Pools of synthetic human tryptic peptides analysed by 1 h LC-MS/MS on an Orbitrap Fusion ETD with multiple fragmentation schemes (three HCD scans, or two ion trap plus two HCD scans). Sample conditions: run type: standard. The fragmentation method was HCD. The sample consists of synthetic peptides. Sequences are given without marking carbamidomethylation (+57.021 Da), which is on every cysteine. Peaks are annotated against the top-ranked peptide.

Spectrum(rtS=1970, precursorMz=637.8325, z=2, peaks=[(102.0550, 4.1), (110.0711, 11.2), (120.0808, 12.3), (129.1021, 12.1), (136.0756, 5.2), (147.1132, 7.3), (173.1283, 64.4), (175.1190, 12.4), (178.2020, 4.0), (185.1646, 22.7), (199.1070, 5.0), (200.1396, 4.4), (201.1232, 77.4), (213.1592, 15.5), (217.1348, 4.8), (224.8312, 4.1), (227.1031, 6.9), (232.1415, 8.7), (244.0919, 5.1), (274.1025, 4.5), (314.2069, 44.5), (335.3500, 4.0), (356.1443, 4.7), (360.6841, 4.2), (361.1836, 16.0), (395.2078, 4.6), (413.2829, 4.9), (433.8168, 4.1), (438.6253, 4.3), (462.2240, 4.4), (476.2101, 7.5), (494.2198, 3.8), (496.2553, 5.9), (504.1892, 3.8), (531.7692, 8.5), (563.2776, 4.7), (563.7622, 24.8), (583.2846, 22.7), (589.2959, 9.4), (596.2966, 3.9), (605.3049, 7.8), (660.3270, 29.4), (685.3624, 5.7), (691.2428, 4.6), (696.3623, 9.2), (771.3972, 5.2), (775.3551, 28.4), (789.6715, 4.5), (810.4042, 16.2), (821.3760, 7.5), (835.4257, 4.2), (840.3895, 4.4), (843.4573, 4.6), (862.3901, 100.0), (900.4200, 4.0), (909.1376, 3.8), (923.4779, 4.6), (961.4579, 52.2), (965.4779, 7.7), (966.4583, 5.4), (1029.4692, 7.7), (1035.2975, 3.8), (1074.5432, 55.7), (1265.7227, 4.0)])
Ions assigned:
  175.1190 y1
  232.1415 y2
  361.1836 y3
  476.2101 y4
  589.2959 y5
  660.3270 y6
  775.3551 y7
  862.3901 y8
  961.4579 y9
  1074.5432 y10
  201.1232 b2
  314.2069 b3
  173.1283 a2
  185.1646 int. VL-28
  213.1592 int. VL
  274.1025 int. SDA
  102.0550 E immonium
Possible identities: {"TVLVSDAIDEGR": 0.99}
Formula: C53H91N15O21
Precursor error: -0.7 ppm
Explained intensity: 64%
Measured neutral mass: 1273.650 Da